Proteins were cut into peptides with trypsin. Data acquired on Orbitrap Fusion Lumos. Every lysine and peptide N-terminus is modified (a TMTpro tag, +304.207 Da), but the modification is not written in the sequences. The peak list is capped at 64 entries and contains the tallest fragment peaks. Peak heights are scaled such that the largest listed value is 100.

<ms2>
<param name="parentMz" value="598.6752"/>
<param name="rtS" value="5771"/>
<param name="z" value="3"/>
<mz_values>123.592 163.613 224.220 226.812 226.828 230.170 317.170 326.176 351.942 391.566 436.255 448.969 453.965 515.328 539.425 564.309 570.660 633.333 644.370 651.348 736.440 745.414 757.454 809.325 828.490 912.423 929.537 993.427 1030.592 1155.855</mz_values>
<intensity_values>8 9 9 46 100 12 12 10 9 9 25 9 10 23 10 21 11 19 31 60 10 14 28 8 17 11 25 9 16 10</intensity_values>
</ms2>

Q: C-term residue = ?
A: R, arginine.

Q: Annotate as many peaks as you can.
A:
436.255  b1
515.328  y4
564.309  b2
633.333  b3-H2O
644.370  y5
651.348  b3
757.454  y6
828.490  y7
929.537  y8
1030.592  y9

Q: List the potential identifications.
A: MQSLTTALENLLR
P(correct): 99%

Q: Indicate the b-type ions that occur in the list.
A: b1, b2 and b3.

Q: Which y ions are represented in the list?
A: y4, y5, y6, y7, y8 and y9.

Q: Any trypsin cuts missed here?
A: It has none.